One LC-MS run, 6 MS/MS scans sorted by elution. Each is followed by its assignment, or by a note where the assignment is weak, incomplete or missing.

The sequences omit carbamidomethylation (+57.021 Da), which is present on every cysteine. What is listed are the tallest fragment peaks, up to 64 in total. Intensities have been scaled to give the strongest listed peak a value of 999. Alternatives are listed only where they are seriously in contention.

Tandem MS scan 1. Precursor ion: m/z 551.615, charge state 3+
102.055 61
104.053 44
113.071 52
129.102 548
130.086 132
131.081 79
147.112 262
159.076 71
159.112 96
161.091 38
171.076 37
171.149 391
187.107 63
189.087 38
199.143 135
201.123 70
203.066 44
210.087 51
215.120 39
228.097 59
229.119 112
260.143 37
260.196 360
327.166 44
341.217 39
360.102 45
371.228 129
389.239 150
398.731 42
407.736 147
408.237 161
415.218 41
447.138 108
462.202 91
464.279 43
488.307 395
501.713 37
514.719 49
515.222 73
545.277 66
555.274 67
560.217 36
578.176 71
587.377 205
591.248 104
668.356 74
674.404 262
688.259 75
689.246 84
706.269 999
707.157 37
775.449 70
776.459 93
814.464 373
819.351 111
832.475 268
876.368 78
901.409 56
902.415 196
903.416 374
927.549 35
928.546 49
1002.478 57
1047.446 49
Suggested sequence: KMSDEDIGTSVVELK picked at isotope +2 (99%)
PTMs: none; Calculated mass: 1649.8182 Da; Source protein: Large ribosomal subunit protein uL29c (AXG93_4485s1200, A0A176WH53); Protein positions: 68-82
Assigned peaks: 102.055 is Imm-E, 104.053 is Imm-M, 129.102 is y1-H2O, 130.086 is y1-NH3, 131.081 is internal GT-CO, 147.112 is y1, 159.076 is internal GT, 159.112 is internal SV-CO, 161.091 is internal TS-CO, 171.076 is internal TS-H2O, 171.149 is internal VV-CO, 187.107 is internal SV, 189.087 is internal TS, 199.143 is internal VV, 201.123 is internal DI-CO, 203.066 is internal SD, 229.119 is internal DI, 260.143 is b2, 260.196 is y2, 360.102 is internal DED, 371.228 is y3-H2O, 389.239 is y3, 407.736 is y8-H2O^2, 408.237 is y8-H2O^2 13C, 415.218 is internal SVVE, 447.138 is internal SDED, 462.202 is b4, 464.279 is y9-H2O^2, 488.307 is y4, 545.277 is p-NH3^3, 587.377 is y5, 591.248 is b5, 674.404 is y6, 688.259 is b6-H2O, 689.246 is b6-NH3, 706.269 is b6, 775.449 is y7, 776.459 is y7 13C, 814.464 is y8-H2O, 819.351 is b7, 832.475 is y8, 876.368 is b8, 927.549 is y9-H2O, 928.546 is y9-NH3

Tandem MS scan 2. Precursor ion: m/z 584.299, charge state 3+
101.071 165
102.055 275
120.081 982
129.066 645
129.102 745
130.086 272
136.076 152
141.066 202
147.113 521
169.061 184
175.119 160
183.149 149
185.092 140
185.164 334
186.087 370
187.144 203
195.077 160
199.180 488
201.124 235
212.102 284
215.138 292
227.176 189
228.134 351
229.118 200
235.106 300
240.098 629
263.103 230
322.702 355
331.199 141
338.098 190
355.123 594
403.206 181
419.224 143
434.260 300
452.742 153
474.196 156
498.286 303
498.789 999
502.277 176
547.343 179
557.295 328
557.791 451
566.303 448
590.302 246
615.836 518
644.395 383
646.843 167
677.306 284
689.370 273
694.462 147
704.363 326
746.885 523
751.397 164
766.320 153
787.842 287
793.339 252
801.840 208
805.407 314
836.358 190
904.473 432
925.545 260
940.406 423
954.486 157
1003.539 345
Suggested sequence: EQDFVQVVKEETGNK picked at isotope +1 (90%)
PTMs: none; Calculated mass: 1748.8581 Da; Source protein: Enoyl reductase (ER) domain-containing protein (AXG93_620s1240, A0A176VRH3); Protein positions: 213-227
Assigned peaks: 101.071 is Imm-Q, 102.055 is a1, 120.081 is Imm-F, 129.102 is y1-H2O, 130.086 is y1-NH3, 147.113 is y1, 240.098 is b2-H2O, 355.123 is b3-H2O, 403.206 is y7^2, 419.224 is y4, 452.742 is y8^2, 502.277 is y9^2, 557.295 is y10-H2O^2, 557.791 is y10-NH3^2, 566.303 is y10^2, 615.836 is y11^2, 677.306 is y6, 689.370 is y12^2, 746.885 is y13^2, 805.407 is y7, 904.473 is y8, 1003.539 is y9

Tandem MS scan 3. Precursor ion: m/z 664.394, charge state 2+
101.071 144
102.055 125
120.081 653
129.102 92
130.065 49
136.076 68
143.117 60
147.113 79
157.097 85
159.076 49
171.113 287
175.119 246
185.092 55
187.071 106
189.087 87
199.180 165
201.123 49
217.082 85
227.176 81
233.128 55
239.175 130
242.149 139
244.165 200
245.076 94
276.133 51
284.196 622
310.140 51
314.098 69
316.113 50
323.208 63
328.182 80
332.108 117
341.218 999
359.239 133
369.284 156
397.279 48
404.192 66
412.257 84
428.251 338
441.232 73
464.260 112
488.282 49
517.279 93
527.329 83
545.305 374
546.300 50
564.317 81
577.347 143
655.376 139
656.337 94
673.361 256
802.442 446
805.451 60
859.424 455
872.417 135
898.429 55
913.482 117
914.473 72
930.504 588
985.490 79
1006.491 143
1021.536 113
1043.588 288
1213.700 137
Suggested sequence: IGLIQFQVSPPK picked at isotope +1 (99%)
PTMs: none; Calculated mass: 1325.7707 Da
Assigned peaks: 101.071 is Imm-Q, 120.081 is Imm-F, 129.102 is y1-H2O, 143.117 is a2, 147.113 is y1, 157.097 is internal SP-CO, 171.113 is b2, 185.092 is internal SP, 199.180 is internal LI-CO, 227.176 is internal LI, 242.149 is internal IQ, 244.165 is y2, 276.133 is internal QF, 284.196 is b3, 323.208 is y3-H2O, 341.218 is y3, 369.284 is a4, 397.279 is b4, 404.192 is internal QFQ, 412.257 is internal GLIQ, 428.251 is y4, 517.279 is internal IQFQ, 655.376 is y6, 802.442 is y7, 913.482 is y8-NH3, 930.504 is y8, 1043.588 is y9, 1213.700 is y11

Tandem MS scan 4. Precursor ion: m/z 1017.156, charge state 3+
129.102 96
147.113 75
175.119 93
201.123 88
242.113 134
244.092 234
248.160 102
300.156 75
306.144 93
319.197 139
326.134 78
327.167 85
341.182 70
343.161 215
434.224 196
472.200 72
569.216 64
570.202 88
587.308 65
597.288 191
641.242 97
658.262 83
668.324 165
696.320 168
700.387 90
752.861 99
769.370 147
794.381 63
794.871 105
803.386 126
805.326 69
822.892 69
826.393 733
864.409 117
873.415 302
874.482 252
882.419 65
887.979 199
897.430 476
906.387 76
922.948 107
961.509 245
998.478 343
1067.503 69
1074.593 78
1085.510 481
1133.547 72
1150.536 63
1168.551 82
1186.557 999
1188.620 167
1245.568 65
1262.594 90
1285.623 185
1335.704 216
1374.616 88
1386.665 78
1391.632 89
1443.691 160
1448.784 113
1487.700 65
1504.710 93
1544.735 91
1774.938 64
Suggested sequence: QDVEDAFTKVEEITGTVTSTAGTAYDATK picked at isotope +1 (99%)
PTMs: none; Calculated mass: 3047.4459 Da
Assigned peaks: 129.102 is y1-H2O, 147.113 is y1, 201.123 is internal TV, 244.092 is b2, 248.160 is y2, 319.197 is y3, 326.134 is b3-NH3, 343.161 is b3, 434.224 is y4, 472.200 is b4, 569.216 is b5-H2O, 570.202 is b5-NH3, 597.288 is y5, 641.242 is b6-NH3, 658.262 is b6, 668.324 is y6, 696.320 is b12^2, 752.861 is b13^2, 769.370 is y7, 794.381 is b14-H2O^2, 794.871 is b14-NH3^2, 803.386 is b14^2, 822.892 is b15-H2O^2, 826.393 is y8, 873.415 is b16-H2O^2, 882.419 is b16^2, 897.430 is y9, 906.387 is b8, 922.948 is b17-H2O^2, 998.478 is y10, 1067.503 is y11-H2O, 1085.510 is y11, 1133.547 is b10, 1168.551 is y12-H2O, 1186.557 is y12, 1245.568 is b11-NH3, 1262.594 is b11, 1285.623 is y13, 1374.616 is b12-NH3, 1386.665 is y14, 1391.632 is b12, 1443.691 is y15, 1487.700 is b13-NH3, 1504.710 is b13, 1544.735 is y16

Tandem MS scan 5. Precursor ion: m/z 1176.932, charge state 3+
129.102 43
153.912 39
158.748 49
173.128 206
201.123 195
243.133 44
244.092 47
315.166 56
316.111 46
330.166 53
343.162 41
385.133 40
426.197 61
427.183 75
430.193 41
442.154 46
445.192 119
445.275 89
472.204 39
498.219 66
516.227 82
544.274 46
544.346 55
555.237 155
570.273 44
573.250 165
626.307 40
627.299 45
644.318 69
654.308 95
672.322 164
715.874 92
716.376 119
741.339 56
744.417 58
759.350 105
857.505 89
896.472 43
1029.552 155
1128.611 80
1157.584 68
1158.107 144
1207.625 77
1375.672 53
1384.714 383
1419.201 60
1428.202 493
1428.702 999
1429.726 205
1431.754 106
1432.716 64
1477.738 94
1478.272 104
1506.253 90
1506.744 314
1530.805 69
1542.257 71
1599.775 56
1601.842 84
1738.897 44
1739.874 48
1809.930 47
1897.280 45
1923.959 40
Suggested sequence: SLEDAGVSPEEVNYINAHATSTIVGDLAEVNALK picked at isotope +2 (50%) or SLEDAGVSPEEVN(deam)YINAHATSTIVGDLAEVNALK picked at isotope +1 (20%) or SLEDAGVSPEEVNYIN(deam)AHATSTIVGDLAEVNALK picked at isotope +1 (20%)
The extra dalton could be deamidation or an isotope peak.
Source protein: 3-oxoacyl-[acyl-carrier-protein] synthase I, chloroplastic (AXG93_1200s1550, A0A176WKY2); Protein positions: 354-387
Assigned peaks (best match): 129.102 is y1-H2O, 173.128 is a2, 201.123 is b2, 243.133 is internal LE, 244.092 is internal DAG, 315.166 is internal AGVS, 316.111 is internal EDA, 330.166 is b3, 343.162 is internal EVN, 427.183 is b4-H2O, 445.192 is b4, 445.275 is y4, 472.204 is internal EEVN, 498.219 is b5-H2O, 516.227 is b5, 544.346 is y5, 555.237 is b6-H2O, 573.250 is b6, 644.318 is a7, 654.308 is b7-H2O, 672.322 is b7, 741.339 is b8-H2O, 744.417 is y7, 759.350 is b8, 857.505 is y8, 896.472 is y18-H2O^2, 1029.552 is y10, 1128.611 is y11, 1157.584 is y22^2, 1384.714 is y26^2, 1419.201 is b28-NH3^2, 1428.202 is y27^2, 1428.702 is y27^2 13C, 1477.738 is y28^2, 1506.253 is y29^2, 1506.744 is y29^2 13C

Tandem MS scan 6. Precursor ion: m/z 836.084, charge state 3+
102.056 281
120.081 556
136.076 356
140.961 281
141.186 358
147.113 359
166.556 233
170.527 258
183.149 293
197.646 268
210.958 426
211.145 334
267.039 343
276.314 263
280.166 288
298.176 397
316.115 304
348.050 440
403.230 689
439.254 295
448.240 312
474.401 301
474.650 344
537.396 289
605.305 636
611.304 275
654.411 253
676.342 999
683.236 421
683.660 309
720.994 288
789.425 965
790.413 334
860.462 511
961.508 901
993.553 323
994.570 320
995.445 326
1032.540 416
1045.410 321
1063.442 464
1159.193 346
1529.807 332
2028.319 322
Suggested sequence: N(deam)AEASGNSLMSPISIATALAMAGAGAK picked at isotope +1 (80%) or NAEASGN(deam)SLMSPISIATALAMAGAGAK picked at isotope +1 (5%)
Assigned peaks (best match): 102.056 is Imm-E, 147.113 is y1, 280.166 is internal SPI-H2O, 298.176 is internal SPI, 316.115 is b3, 403.230 is y5, 605.305 is y7, 676.342 is y8, 789.425 is y9, 860.462 is y10, 961.508 is y11, 1032.540 is y12, 1045.410 is b11-H2O, 1063.442 is b11, 1529.807 is y17

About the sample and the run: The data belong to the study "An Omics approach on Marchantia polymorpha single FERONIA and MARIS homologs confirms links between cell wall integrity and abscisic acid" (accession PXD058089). The specimen is from Marchantia polymorpha. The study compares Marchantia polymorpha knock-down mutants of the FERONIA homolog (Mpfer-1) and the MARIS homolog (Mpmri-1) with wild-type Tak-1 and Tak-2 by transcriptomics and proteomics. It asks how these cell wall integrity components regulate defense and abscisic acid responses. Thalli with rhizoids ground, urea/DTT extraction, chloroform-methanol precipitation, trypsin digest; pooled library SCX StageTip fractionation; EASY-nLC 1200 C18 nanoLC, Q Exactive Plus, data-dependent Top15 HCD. Conditions of this sample: run type: fraction series; material: thallus with rhizoids; pooled conditions: Tak-1, Tak-2, Mpfer-1, Mpmri-1; extract: strong cation exchange fractionation; fraction: SCX fraction 6. Digested with trypsin. Spectra from Q Exactive Plus, fragmentation method HCD.